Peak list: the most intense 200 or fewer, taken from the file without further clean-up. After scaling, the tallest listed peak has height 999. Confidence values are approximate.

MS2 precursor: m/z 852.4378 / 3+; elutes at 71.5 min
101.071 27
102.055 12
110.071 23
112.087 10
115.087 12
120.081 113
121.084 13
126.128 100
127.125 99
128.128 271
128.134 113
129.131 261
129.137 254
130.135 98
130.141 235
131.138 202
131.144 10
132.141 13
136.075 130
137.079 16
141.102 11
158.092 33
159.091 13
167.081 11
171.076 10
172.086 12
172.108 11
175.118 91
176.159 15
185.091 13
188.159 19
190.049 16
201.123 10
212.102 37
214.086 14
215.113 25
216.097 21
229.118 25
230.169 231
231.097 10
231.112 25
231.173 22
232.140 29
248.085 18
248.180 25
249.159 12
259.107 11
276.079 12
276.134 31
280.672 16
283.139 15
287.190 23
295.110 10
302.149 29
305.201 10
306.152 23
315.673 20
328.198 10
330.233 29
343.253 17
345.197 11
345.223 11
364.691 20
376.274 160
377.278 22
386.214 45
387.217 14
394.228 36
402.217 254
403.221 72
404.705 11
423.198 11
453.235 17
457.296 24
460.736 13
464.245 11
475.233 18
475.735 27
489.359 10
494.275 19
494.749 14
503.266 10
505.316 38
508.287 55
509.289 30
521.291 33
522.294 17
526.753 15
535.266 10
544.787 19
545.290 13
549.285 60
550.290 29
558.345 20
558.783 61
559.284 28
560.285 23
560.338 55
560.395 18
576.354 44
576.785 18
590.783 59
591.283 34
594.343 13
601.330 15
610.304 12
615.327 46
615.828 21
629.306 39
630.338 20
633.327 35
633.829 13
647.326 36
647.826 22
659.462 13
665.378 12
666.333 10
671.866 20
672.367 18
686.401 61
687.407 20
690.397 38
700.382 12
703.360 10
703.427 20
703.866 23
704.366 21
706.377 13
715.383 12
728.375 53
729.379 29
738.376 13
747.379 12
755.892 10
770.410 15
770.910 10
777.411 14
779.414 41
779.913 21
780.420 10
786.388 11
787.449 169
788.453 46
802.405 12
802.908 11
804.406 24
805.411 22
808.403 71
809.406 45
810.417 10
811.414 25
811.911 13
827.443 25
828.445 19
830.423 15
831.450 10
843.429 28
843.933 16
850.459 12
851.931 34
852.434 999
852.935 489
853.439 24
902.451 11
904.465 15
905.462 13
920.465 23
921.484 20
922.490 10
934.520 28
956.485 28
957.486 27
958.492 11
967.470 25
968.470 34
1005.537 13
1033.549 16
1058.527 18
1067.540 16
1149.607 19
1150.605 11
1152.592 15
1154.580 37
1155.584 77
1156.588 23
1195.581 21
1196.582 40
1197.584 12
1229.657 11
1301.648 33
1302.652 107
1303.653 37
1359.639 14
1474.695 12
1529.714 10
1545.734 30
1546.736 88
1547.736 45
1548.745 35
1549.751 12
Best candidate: (tmt)-REDFQM(ox)QLLSQFPNAEK(tmt)
Confidence in the match: good
Calculated monoisotopic mass: 2554.3256 Da; Bond coverage: 14 of 16; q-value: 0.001; Species: Mus musculus; Neutral mass: 2554.292 Da; Residues the ladder does not order: R1-D3
Matched peaks: 101.071 Q immonium, 102.055 E immonium, 112.087 R-NH3 immonium, 120.081 F immonium, 121.084 F immonium 13C, 126.128 reporter, 127.125 reporter, 128.128 reporter, 128.134 reporter, 129.131 reporter, 129.137 reporter, 130.135 reporter, 130.141 reporter, 131.138 reporter, 131.144 reporter, 132.141 reporter 13C, 230.169 whole tag, 231.173 whole tag 13C, 283.139 internal PNA, 315.673 b3²⁺, 376.274 y1, 377.278 y1 13C, 394.228 y5²⁺, 453.235 b5²⁺, 505.316 y2, 526.753 b6²⁺, 558.345 y3-H2O, 576.354 y3, 590.783 b7²⁺, 591.283 b7²⁺ 13C, 630.338 b3, 647.326 b8²⁺, 647.826 b8²⁺ 13C, 690.397 y4, 703.866 b9²⁺, 704.366 b9²⁺ 13C, 738.376 b10-H2O²⁺, 747.379 b10²⁺, 777.411 b4, 787.449 y5, 788.453 y5 13C, 802.405 b11-H2O²⁺, 802.908 b11-H2O²⁺ 13C, 811.414 b11²⁺, 811.911 b11²⁺ 13C, 934.520 y6, 1149.607 y8, 1150.605 y8 13C

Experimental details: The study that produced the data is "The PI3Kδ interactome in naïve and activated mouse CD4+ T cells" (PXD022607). Taxonomy: Mus musculus. Recorded for this sample: material: CD4+ T cell blasts; extract: streptavidin affinity purification; mixed: p110δ-AviTag vs control pull-down, unstimulated vs TCR-stimulated. The digesting enzyme was trypsin. The instrument in this experiment was Q Exactive Plus; ions were fragmented by HCD.